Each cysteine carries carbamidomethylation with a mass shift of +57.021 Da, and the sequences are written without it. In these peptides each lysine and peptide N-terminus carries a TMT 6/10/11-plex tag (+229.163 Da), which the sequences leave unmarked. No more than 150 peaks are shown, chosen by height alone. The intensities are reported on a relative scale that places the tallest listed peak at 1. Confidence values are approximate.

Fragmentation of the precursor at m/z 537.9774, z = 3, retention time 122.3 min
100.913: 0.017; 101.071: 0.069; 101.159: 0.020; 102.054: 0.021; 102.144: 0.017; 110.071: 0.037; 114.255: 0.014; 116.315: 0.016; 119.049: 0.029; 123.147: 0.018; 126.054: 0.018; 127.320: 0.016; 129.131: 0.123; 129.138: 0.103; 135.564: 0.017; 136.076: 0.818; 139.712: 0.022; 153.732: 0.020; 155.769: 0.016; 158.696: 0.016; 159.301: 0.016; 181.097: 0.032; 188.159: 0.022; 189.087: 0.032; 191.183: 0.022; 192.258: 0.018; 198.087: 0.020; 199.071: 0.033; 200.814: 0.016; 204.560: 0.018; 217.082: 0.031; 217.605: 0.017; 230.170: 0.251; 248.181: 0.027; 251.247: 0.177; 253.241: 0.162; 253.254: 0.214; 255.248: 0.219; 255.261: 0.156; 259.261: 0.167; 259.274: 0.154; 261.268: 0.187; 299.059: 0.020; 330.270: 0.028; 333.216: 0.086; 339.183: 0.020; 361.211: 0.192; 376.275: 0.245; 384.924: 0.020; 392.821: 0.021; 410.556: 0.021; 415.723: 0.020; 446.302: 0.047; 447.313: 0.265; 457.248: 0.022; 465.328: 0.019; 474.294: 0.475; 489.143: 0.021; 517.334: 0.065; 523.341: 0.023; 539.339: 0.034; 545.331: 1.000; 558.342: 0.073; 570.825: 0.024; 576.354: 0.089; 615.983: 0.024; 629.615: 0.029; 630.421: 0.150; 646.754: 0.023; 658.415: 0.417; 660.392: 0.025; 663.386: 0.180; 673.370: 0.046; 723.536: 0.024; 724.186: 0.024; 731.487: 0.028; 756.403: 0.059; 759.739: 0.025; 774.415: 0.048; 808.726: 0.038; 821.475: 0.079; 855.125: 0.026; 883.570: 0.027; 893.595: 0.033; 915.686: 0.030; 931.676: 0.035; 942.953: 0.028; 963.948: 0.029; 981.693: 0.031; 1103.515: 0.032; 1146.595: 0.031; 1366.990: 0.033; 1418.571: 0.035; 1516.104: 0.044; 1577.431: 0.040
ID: MLALYQSEAK (99%)
Mods: only the fixed ones
Chemical formula: C67[13C]8H124N14[15N]2O20S
Precursor error: -0.2 ppm
Share of listed intensity explained: 62%
Cleavages seen: 9 of 9
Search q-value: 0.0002
Source protein: Succinate dehydrogenase [ubiquinone] iron-sulfur subunit, mitochondrial (MGAL_10B013957, A0A8B6BH70)
Protein positions: 269-278
Organism: Mytilus galloprovincialis
Order not fixed by the main ion series: none
Annotated peaks: 376.275: y1 | 447.313: y2 | 576.354: y3 | 663.386: y4 | 361.211: b1 | 474.294: b2 | 545.331: b3 | 658.415: b4 | 821.475: b5 | 558.342: y3-H2O | 774.415: y5-NH3 | 333.216: a1 | 446.302: a2 | 517.334: a3 | 630.421: a4 | 189.087: internal-SE-CO | 199.071: internal-SE-H2O | 217.082: internal-SE | 101.071: imm Q | 102.054: imm E | 136.076: imm Y | 230.170: whole tag | 129.131: reporter ion | 129.138: reporter ion

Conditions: Sample source (organism): Mytilus galloprovincialis. Conditions of this sample: material: oocytes; multiplexed conditions: seawater control, DMSO 1.5 M, ethylene glycol 1.5 M, each cryoprotectant with flash freezing or monitored slow freezing; fraction: 6. enzyme=trypsin. The data come from LTQ Orbitrap Elite.